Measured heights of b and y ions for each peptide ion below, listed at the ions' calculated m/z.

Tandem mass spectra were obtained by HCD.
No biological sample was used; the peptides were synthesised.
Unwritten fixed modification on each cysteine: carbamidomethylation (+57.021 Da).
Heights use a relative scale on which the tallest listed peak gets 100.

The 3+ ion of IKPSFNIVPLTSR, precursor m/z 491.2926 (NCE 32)
175.119=3 [y(1)]
242.186=3 [b(2)]
287.171=15 [y(5)++]
344.195=2 [b(6)++]
363.199=7 [y(3)]
476.283=6 [y(4)]
573.340=100 [b(5)]
615.846=2 [y(11)++]
672.404=6 [y(6)]
687.382=9 [b(6)]
800.466=11 [b(7)]
899.535=2 [b(8)]

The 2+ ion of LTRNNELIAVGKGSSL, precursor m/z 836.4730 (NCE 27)
491.282=22 [y(5)]
513.291=11 [b(9)++]
548.304=89 [y(6)]
647.372=33 [y(7)]
683.894=33 [b(13)++]
718.409=44 [y(8)]
727.410=33 [b(14)++]
728.369=22 [b(6)]
770.926=11 [b(15)++]
779.931=22 [y(15)++]
841.453=22 [b(7)]
954.537=78 [b(8)]
1025.574=56 [b(9)]
1124.642=100 [b(10)]
1181.664=33 [b(11)]

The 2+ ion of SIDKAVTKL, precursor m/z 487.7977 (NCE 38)
132.102=39 [y(1)]
201.123=63 [b(2)]
260.197=62 [y(2)]
316.150=19 [b(3)]
361.245=50 [y(3)]
387.740=9 [y(7)++]
444.245=15 [b(4)]
460.313=20 [y(4)]
515.282=100 [b(5)]
531.350=32 [y(5)]
614.351=32 [b(6)]
659.445=20 [y(6)]
715.398=15 [b(7)]
774.472=54 [y(7)]

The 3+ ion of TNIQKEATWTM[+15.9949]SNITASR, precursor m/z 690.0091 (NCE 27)
175.119=18 [y(1)]
216.098=75 [b(2)]
262.151=15 [y(2)]
329.182=20 [b(3)]
333.188=17 [y(3)]
434.236=80 [y(4)]
448.219=16 [y(8)++]
457.241=15 [b(4)]
498.743=24 [y(9)++]
536.775=6 [b(9)++]
547.320=36 [y(5)]
587.299=6 [b(10)++]
591.782=12 [y(10)++]
661.363=52 [y(6)]
714.378=6 [b(6)]
748.395=100 [y(7)]
785.415=18 [b(7)]
806.393=19 [y(14)++]
817.896=11 [b(14)++]
870.423=17 [y(15)++]
886.463=29 [b(8)]
895.430=58 [y(8)]
926.965=31 [y(16)++]
996.478=44 [y(9)]
1072.542=15 [b(9)]
1182.557=5 [y(10)]

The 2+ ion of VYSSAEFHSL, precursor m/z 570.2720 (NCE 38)
110.071=99 [imm. H]
132.102=10 [y(1)]
219.134=9 [y(2)]
263.139=36 [b(2)]
350.171=4 [b(3)]
356.193=100 [y(3)]
503.261=19 [y(4)]
508.240=4 [b(5)]
632.304=20 [y(5)]
703.341=12 [y(6)]
790.373=14 [y(7)]
877.405=31 [y(8)]
1040.468=10 [y(9)]

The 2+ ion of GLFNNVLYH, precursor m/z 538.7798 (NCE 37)
156.077=100 [y(1)]
171.113=15 [b(2)]
318.181=3 [b(3)]
319.140=81 [y(2)]
432.224=36 [y(3)]
531.293=10 [y(4)]
645.336=10 [y(5)]
759.378=13 [y(6)]
906.447=5 [y(7)]